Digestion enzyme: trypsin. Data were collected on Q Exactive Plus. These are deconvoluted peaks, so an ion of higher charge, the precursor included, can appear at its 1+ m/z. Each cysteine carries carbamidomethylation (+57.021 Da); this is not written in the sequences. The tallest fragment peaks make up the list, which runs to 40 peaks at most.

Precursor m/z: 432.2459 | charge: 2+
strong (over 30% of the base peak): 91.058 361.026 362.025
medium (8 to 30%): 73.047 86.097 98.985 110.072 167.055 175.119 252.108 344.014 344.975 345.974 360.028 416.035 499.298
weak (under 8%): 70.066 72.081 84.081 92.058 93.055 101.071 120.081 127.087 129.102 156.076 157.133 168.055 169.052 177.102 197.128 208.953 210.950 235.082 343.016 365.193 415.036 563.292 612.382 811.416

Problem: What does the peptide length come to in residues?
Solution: 7 amino acid residues.

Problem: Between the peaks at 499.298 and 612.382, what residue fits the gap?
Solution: The residue matching the gap of 113.084 is leucine or isoleucine (L/I), residue mass 113.084.

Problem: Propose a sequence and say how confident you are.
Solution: NHLPVQR
P(correct): 85%
Alternative assignments: none

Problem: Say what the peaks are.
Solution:
imm P	70.07
imm V	72.08
imm L/I	86.10
imm Q	101.07
imm H	110.07
y1	175.12
b2-NH3	235.08
b2	252.11
b3	365.19
y4	499.30
y5	612.38

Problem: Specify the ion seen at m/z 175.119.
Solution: At m/z 175.119 the ion is y1, which denotes the last residue (R), charge 1+.

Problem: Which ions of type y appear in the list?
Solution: y1, y4 and y5.

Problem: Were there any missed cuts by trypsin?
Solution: Zero missed sites.

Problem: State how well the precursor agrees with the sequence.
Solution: Theory gives m/z 432.2459; the error is then -0.1 ppm.